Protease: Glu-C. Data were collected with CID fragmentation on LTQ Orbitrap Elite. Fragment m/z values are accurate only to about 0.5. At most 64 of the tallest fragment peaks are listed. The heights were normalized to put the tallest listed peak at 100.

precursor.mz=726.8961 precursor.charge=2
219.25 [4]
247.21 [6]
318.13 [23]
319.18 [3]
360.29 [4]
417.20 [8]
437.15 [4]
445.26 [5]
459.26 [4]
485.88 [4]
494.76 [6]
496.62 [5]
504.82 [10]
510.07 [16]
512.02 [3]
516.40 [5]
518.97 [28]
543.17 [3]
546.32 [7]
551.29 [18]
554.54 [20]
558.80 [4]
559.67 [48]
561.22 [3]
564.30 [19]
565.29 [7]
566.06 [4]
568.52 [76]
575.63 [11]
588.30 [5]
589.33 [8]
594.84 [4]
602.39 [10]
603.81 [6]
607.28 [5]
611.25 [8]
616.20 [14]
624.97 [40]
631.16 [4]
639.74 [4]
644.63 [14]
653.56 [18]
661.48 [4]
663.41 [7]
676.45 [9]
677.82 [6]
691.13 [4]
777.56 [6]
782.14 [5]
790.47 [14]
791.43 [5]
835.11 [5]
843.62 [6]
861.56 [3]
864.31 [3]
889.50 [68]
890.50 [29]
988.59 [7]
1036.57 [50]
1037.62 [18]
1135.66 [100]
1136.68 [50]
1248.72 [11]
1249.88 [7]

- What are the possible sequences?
  FATRLSNVFVIGE
Confidence in the match: very high

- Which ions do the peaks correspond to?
  - 318.13: y(3)
- 417.20: y(4)
- 564.30: y(5)
- 663.41: y(6)
- 777.56: y(7)
- 219.25: b(2)
- 589.33: b(5)
- 676.45: b(6)
- 790.47: b(7)
- 889.50: b(8)
- 1036.57: b(9)
- 518.97: b(9)^2
- 1135.66: b(10)
- 568.52: b(10)^2
- 1248.72: b(11)
- 624.97: b(11)^2
- 546.32: y(5)-H2O
- 459.26: b(4)-NH3
- 861.56: a(8)
- 653.56: y(12)^2 or b(12)^2
- 565.29: y(5)+i
- 791.43: b(7)+i
- 890.50: b(8)+i
- 1037.62: b(9)+i
- 1136.68: b(10)+i
- 1249.88: b(11)+i

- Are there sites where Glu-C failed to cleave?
  Zero.

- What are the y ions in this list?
  y3, y4, y5, y6 and y7.